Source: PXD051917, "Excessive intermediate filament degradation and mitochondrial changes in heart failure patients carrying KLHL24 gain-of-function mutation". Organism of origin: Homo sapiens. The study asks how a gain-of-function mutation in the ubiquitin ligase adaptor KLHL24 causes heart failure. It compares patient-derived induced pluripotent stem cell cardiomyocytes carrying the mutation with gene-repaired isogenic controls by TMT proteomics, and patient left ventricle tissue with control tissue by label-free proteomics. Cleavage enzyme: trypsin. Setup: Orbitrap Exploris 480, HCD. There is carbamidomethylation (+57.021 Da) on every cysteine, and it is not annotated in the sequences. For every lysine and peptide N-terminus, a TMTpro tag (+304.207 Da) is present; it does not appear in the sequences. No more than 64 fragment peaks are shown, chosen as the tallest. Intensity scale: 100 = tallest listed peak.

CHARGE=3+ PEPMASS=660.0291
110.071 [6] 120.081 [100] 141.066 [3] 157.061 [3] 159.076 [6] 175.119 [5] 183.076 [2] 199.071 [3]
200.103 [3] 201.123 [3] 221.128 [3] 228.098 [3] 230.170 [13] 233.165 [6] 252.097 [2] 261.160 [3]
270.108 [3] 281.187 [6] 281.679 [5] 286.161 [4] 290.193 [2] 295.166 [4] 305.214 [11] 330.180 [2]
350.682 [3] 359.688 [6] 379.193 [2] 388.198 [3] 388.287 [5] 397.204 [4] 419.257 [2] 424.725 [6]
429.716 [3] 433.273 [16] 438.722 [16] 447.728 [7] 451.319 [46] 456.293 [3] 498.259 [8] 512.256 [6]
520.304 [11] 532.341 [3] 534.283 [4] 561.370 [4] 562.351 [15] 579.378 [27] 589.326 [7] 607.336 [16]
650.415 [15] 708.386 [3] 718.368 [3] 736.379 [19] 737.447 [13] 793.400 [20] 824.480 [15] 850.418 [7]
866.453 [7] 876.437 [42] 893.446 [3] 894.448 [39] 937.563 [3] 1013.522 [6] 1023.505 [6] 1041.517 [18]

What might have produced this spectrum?
1) QSSEGTFLSSAQK (99%)

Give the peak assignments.
| m/z | ion |
|---|---|
| 120.081 | imm. F |
| 451.319 | y1 |
| 876.437 | b6-H2O |
| 894.448 | b6 |
| 579.378 | y2 |
| 793.400 | b5 |
| 736.379 | b4 |
| 1041.517 | b7 |
| 433.273 | b1 |
| 607.336 | b3 |
| 824.480 | y5 |
| 562.351 | y2-NH3 |
| 650.415 | y3 |
| 737.447 | y4 |
| 520.304 | b2 |
| 305.214 | cleaved tag |
| 866.453 | a6 |
| 589.326 | b3-H2O |
| 1023.505 | b7-H2O |
| 159.076 | internal-GT |
| 233.165 | internal-FL-CO |
| 1013.522 | a7 |
| 281.679 | y2-NH3++ |
| 561.370 | y2-H2O |
| 200.103 | internal-AQ |
| 718.368 | b4-H2O |
| 201.123 | internal-LS |
| 141.066 | internal-GT-H2O |
| 261.160 | internal-FL |
| 937.563 | y6 |
| 708.386 | a4 |
| 290.193 | y2++ |

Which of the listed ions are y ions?
y1, y2, y3, y4, y5 and y6.

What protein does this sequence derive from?
Isoform 5 of TOM1-like protein 2 (TOM1L2, Q6ZVM7-5), residues 369 to 381.

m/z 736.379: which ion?
The identity of the m/z 736.379 peak is b4: the first 4 residues (QSSE), charge 1+.

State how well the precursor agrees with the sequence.
The deviation from the calculated m/z of 660.0294 is -0.5 ppm.